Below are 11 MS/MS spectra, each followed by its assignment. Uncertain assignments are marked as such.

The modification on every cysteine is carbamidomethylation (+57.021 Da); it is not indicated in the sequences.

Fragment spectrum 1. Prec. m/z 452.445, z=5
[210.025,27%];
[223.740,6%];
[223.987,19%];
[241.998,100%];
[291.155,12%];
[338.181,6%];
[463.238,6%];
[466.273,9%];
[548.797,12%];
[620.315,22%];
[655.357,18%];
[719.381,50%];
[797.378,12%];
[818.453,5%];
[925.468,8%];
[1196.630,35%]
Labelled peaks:
  338.181 y2
  466.273 y3
  291.155 y4++
  797.378 y6
  925.468 y7
  463.238 y7++
  1196.630 y10
  655.357 y11++
  719.381 b7
  818.453 b8
  620.315 PIHASN internal
Candidate: VPIHASNVMITGLKTDDKYR - 0.90
Calculated monoisotopic mass: 2257.1889 Da
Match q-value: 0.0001
Taxon: Nitrososphaera viennensis

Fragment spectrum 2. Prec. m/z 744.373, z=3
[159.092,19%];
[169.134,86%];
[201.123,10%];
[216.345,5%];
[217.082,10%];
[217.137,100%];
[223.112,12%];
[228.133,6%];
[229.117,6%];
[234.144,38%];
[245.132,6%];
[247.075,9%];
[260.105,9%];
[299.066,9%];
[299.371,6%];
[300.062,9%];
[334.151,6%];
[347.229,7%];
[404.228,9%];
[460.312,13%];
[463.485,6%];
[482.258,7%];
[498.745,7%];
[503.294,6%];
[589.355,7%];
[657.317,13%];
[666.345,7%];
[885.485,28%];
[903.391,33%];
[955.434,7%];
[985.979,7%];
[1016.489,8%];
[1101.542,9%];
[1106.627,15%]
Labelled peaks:
  234.144 y2
  347.229 y3
  460.312 y4
  589.355 y5
  1106.627 y9
  245.132 b2
  217.137 a2
  159.092 imm. W
Candidate: IMQEEVEHEAWFIELLSK - 0.90
Calculated monoisotopic mass: 2230.0980 Da
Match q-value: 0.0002
Taxon: Nitrososphaera viennensis

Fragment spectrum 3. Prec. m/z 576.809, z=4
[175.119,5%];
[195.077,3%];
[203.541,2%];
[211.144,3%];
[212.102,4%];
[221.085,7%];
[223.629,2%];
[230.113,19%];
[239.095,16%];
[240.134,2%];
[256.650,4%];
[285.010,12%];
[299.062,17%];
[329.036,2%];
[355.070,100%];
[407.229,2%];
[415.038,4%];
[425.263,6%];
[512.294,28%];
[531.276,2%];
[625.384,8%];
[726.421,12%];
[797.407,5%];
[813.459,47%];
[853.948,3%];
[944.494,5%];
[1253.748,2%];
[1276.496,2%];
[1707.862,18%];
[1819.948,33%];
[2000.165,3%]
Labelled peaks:
  175.119 y1
  425.263 y3
  512.294 y4
  256.650 y4++
  625.384 y5
  726.421 y6
  813.459 y7
  407.229 y7++
  944.494 y8
  797.407 y13++
  853.948 y14++
  1819.948 y15
  212.102 TQ-H2O internal
  230.113 TQ internal
Candidate: VGVTQLLDRTNYMSTISHLR - 0.99
Calculated monoisotopic mass: 2303.2056 Da
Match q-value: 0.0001
Taxon: Nitrososphaera viennensis

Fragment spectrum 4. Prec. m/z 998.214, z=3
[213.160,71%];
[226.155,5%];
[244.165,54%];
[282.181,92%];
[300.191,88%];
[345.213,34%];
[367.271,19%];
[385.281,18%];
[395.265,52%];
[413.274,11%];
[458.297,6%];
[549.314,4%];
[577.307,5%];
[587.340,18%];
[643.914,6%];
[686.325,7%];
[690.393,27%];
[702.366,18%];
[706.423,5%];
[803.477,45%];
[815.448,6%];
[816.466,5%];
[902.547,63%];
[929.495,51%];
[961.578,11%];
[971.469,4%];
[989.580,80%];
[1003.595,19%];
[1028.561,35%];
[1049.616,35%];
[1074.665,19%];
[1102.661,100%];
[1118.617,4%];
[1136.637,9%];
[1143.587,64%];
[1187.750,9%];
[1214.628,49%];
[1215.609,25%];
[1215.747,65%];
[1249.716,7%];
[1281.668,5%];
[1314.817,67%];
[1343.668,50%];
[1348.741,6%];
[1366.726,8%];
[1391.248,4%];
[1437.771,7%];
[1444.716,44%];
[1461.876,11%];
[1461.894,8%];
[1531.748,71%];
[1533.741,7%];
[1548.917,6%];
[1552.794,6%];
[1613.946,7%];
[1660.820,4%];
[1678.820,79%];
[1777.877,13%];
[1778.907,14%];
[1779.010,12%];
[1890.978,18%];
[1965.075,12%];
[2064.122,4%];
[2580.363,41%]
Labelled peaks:
  244.165 y2
  345.213 y3
  458.297 y4
  587.340 y5
  702.366 y6
  815.448 y7
  929.495 y8
  1028.561 y9
  1143.587 y10
  1214.628 y11
  1343.668 y12
  1444.716 y13
  1531.748 y14
  1678.820 y15
  1777.877 y16
  1890.978 y17
  2580.363 y23
  213.160 b2
  300.191 b3
  413.274 b4
  989.580 b9
  1102.661 b10
  1215.747 b11
  1314.817 b12
  1461.876 b13
  1548.917 b14
  1779.010 b16
  1965.075 b18
  2064.122 b19
  226.155 y2-H2O
  1660.820 y15-H2O
  1281.668 y23-H2O++
  282.181 b3-H2O
  395.265 b4-H2O
  1366.726 b25-NH3++
  385.281 a4
  961.578 a9
  1074.665 a10
  1187.750 a11
  577.307 PVKDH internal
  690.393 PVKDHI internal
Candidate: LVSIPVKDHILVFSTEADVNLDELTPK - 0.99
Calculated monoisotopic mass: 2991.6169 Da
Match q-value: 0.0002
Taxon: Nitrososphaera viennensis

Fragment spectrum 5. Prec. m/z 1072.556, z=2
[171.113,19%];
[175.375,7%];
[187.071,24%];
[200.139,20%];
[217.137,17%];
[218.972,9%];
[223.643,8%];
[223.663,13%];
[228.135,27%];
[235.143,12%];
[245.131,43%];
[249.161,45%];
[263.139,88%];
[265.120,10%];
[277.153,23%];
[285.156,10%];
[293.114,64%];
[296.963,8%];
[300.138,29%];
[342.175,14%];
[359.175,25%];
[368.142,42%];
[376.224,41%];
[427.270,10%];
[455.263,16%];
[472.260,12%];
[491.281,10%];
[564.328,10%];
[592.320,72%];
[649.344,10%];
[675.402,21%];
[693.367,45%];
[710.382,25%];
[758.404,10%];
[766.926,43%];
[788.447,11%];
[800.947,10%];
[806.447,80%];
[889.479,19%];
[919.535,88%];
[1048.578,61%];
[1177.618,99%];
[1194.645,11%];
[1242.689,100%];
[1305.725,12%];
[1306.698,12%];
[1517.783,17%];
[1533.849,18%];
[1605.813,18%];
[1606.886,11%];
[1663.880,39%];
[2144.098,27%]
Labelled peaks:
  368.142 y3
  171.113 b2
  228.135 b3
  342.175 b4
  455.263 b5
  592.320 b6
  693.367 b7
  806.447 b8
  919.535 b9
  1048.578 b10
  1177.618 b11
  1305.725 b12
  710.382 b13++
  766.926 b14++
  1663.880 b15
  187.071 y2-H2O
  788.447 b8-H2O
  758.404 b14-NH3++
  200.139 a3
  564.328 a6
  2144.098 precursor
  217.137 LM-CO internal
  245.131 LM internal
  249.161 IY-CO internal
  265.120 YE-CO internal
  277.153 IY internal
  285.156 GNL internal
  293.114 YE internal
  359.175 NLM internal
  472.260 NLMI internal
Candidate: AVGNLHTLLEEKNLMIYEG - 0.99
Calculated monoisotopic mass: 2143.0983 Da
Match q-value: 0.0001
Taxon: Nitrososphaera viennensis

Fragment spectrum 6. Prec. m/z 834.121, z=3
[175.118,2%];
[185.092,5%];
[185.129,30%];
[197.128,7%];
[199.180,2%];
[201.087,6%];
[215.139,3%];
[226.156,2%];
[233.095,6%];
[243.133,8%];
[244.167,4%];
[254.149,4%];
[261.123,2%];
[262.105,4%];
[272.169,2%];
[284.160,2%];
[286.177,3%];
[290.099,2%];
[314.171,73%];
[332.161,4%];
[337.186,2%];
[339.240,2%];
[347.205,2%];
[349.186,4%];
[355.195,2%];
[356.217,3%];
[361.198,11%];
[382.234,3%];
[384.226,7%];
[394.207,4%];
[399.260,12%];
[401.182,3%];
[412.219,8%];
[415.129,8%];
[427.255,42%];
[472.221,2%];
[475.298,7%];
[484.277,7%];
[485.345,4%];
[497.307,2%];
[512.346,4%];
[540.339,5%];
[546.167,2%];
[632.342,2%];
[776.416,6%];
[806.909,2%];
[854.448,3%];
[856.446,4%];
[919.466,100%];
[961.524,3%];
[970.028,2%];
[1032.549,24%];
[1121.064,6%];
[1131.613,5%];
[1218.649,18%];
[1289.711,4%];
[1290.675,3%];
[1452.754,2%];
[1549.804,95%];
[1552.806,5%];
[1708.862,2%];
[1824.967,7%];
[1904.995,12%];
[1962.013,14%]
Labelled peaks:
  175.118 y1
  347.205 y3
  475.298 y4
  919.466 y8
  1032.549 y9
  1131.613 y10
  1218.649 y11
  1452.754 y13
  1549.804 y14
  854.448 y16++
  185.129 b2
  314.171 b3
  427.255 b4
  540.339 b5
  337.186 y6-H2O++
  286.177 a3
  399.260 a4
  512.346 a5
  197.128 PV internal
  201.087 AE internal
  215.139 EL-CO internal
  233.095 MT internal
  243.133 EL internal
  254.149 GPV internal
  261.123 PY internal
  284.160 PVS internal
  332.161 APY internal
  355.195 PVSA internal
  356.217 ELI internal
Candidate: IAELIGPVSAPYASVIPMTDKTAR - 0.99
Calculated monoisotopic mass: 2499.3407 Da
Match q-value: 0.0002
Taxon: Nitrososphaera viennensis

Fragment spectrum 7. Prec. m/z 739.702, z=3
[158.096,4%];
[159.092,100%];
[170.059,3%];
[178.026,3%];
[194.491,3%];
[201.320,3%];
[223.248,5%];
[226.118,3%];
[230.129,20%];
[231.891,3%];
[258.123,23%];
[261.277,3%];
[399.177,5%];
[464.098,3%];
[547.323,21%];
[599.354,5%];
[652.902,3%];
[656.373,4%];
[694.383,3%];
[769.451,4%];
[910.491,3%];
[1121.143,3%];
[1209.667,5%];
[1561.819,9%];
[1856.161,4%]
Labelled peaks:
  547.323 y5
  694.383 y6
  1561.819 y13
  258.123 b2
  230.129 a2
  226.118 PQ internal
  159.092 imm. W
Candidate: WAWPDPQQYLTHFPGFVK - 0.60

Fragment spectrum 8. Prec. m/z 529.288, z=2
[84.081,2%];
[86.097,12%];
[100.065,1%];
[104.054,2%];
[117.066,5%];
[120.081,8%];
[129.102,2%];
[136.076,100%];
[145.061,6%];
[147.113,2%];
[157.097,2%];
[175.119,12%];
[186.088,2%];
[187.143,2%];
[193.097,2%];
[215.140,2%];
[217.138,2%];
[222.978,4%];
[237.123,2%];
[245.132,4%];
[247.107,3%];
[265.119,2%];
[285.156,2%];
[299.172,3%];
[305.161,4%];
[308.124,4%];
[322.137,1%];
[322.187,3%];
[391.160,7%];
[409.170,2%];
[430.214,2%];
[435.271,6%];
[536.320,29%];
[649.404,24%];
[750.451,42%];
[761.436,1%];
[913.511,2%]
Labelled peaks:
  175.119 y1
  322.187 y2
  435.271 y3
  536.320 y4
  649.404 y5
  750.451 y6
  913.511 y7
  145.061 b2
  308.124 b3
  409.170 b4
  305.161 y2-NH3
  391.160 b4-H2O
  117.066 a2
  187.143 TL-CO internal
  215.140 TL internal
  237.123 YT-CO internal
  247.107 YT-H2O internal
  265.119 YT internal
  322.137 GYT internal
  86.097 imm. L/I
  120.081 imm. F
  136.076 imm. Y
Candidate: SGYTLTIFR - 0.99
Calculated monoisotopic mass: 1056.5604 Da
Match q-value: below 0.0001
Taxon: Nitrososphaera viennensis

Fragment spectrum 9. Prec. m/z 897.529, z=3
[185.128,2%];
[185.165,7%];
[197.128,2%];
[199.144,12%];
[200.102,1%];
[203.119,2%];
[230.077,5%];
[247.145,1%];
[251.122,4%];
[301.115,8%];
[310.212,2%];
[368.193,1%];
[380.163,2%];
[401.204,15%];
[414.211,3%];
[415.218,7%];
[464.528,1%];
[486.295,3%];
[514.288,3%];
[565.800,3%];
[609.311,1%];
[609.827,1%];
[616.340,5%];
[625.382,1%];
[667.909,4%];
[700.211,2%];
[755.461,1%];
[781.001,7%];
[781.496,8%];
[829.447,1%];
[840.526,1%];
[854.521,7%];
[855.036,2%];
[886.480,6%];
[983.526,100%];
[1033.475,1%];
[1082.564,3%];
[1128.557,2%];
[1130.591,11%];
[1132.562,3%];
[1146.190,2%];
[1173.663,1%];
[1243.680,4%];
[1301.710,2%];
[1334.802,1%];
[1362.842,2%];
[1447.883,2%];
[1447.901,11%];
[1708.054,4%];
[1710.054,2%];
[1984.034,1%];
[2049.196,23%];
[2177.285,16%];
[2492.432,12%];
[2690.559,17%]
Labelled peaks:
  616.340 y6
  829.447 y8
  886.480 y9
  983.526 y10
  1130.591 y11
  565.800 y11++
  1243.680 y12
  2049.196 y20
  2177.285 y21
  2492.432 y24
  199.144 b2
  401.204 b4
  514.288 b5
  1334.802 b13
  667.909 b13++
  1447.901 b14
  781.001 b15++
  1708.054 b16
  854.521 b16++
  486.295 a5
  2690.559 precursor
  197.128 PV internal
  310.212 IPV internal
  368.193 PGNV internal
  415.218 VSDI internal
  781.496 b15++ 13C
Candidate: VVSDIKGAVRIPVILFPGNVTGVSPR - 0.90
Calculated monoisotopic mass: 2689.5643 Da
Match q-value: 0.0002
Taxon: Nitrososphaera viennensis

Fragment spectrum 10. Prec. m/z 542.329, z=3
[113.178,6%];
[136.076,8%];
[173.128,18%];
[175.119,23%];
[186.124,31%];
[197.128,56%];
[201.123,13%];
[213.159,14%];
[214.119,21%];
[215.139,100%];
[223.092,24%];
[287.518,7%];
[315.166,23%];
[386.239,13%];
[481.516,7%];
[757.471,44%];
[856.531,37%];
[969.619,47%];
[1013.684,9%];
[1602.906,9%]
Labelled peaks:
  175.119 y1
  757.471 y6
  856.531 y7
  969.619 y8
  215.139 a2
  173.128 IS-CO internal
  186.124 NV-CO internal
  201.123 IS internal
  213.159 VL internal
  214.119 NV internal
  315.166 SLN internal
Candidate: EISLNVLVNQVLKR - 0.90
Calculated monoisotopic mass: 1623.9672 Da
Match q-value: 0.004
Taxon: Nitrososphaera viennensis

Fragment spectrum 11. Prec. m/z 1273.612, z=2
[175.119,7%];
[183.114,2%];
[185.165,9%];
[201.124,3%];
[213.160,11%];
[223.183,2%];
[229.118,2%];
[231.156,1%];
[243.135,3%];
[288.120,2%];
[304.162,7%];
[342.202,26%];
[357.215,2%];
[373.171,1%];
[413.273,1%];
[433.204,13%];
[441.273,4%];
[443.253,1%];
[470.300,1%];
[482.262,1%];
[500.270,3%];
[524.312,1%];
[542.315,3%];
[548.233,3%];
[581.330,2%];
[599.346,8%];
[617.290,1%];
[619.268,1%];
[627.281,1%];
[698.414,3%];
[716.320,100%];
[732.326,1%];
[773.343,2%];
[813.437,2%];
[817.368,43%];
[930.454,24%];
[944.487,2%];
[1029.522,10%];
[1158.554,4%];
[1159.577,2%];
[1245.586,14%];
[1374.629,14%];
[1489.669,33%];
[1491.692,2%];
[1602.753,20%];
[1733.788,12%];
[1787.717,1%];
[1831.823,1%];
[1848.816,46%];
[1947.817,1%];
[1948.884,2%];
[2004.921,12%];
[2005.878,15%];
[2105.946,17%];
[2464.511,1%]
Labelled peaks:
  175.119 y1
  304.162 y2
  433.204 y3
  548.233 y4
  619.268 y5
  716.320 y6
  817.368 y7
  930.454 y8
  1029.522 y9
  1158.554 y10
  1245.586 y11
  1374.629 y12
  1489.669 y13
  1602.753 y14
  1733.788 y15
  1848.816 y16
  2004.921 y18
  2105.946 y19
  213.160 b2
  342.202 b3
  441.273 b4
  542.315 b5
  599.346 b6
  698.414 b7
  813.437 b8
  944.487 b9
  524.312 b5-H2O
  581.330 b6-H2O
  185.165 a2
  413.273 a4
  183.114 VT-H2O internal
  201.124 VT internal
  229.118 EV internal
  243.135 LE internal
  357.215 VTGV internal
  373.171 TGVD internal
  443.253 LEVT internal
Candidate: VLEVTGVDMIDESEVLTPADEER - 0.99
Calculated monoisotopic mass: 2545.2105 Da
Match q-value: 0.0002
Taxon: Nitrososphaera viennensis

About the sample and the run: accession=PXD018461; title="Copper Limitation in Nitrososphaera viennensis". The biological source of the sample is Nitrososphaera viennensis EN76. Proteins were digested with trypsin. The instrument was Q Exactive Plus. Charge deconvolution was applied to those fragments whose charge was readable.